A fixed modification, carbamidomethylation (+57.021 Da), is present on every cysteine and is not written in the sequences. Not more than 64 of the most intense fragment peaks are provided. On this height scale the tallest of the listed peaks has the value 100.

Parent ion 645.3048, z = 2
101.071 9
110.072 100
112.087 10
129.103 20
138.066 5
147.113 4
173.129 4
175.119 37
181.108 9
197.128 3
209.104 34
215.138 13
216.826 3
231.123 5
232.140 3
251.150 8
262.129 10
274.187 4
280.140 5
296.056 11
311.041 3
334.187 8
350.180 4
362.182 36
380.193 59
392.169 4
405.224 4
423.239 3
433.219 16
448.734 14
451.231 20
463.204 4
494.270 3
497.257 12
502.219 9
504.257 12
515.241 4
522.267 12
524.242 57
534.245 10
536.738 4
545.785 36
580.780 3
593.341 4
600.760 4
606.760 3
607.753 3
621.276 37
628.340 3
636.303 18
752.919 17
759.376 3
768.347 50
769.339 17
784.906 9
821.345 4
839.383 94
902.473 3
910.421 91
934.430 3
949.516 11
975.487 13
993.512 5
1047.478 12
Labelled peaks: 110.072 is Imm-H, 112.087 is Imm-R-NH3, 175.119 is y1, 181.108 is int HA-CO, 209.104 is int HA, 215.138 is a2, 232.140 is y2, 251.150 is int LH, 280.140 is int HAA, 362.182 is b3-H2O, 380.193 is b3, 392.169 is y3, 433.219 is b4-H2O, 451.231 is b4, 463.204 is y4, 494.270 is a5, 504.257 is b5-H2O, 515.241 is y10-H2O++, 522.267 is b5, 524.242 is y10++, 534.245 is y5, 580.780 is y11++, 621.276 is y6, 636.303 is p-H2O++, 768.347 is y7, 839.383 is y8, 910.421 is y9, 1047.478 is y10
Interpretation: ELHAAFSAACGR
Probability: 99%
Formula: C54H84N18O17S; Monoisotopic mass: 1288.5983 Da; Intensity explained: 73%; Bond coverage: 11 of 11; Organism: Frankia alni; Precursor neutral mass: 1288.595 Da; Residues the ladder does not order: none

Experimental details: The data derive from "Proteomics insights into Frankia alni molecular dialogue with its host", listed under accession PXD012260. The sample was sourced from Frankia alni ACN14a. Protease used: trypsin. For these measurements the instrument was Q Exactive.